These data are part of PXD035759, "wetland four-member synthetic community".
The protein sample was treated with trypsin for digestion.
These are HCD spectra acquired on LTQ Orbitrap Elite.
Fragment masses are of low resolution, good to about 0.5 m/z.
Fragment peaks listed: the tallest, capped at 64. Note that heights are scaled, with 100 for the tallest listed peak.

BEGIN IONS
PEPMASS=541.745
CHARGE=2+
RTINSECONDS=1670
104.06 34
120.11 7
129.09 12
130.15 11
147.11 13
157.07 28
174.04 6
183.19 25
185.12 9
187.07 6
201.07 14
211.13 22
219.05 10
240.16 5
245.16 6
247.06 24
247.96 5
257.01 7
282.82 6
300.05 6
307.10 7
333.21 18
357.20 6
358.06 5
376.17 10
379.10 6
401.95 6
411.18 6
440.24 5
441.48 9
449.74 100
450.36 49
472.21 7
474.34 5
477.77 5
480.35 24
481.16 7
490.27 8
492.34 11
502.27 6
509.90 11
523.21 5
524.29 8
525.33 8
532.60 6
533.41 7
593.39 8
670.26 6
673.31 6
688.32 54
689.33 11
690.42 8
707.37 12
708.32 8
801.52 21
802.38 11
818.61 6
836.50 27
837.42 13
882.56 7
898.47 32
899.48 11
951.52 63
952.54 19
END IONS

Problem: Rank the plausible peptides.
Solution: MDENIFGEK (99%)

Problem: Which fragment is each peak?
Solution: y(1) at 147.11; y(3) at 333.21; y(4) at 480.35; y(5) at 593.39; y(6) at 707.37; y(7) at 836.50; y(8) at 951.52; b(2) at 247.06; b(3) at 376.17; b(4) at 490.27; y(1)-H2O at 129.09; b(4)-H2O at 472.21; a(2) at 219.05; imm F at 120.11; y(4) M+1 at 481.16; y(7) M+1 at 837.42; y(8) M+1 at 952.54

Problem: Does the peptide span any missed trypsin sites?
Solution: Zero.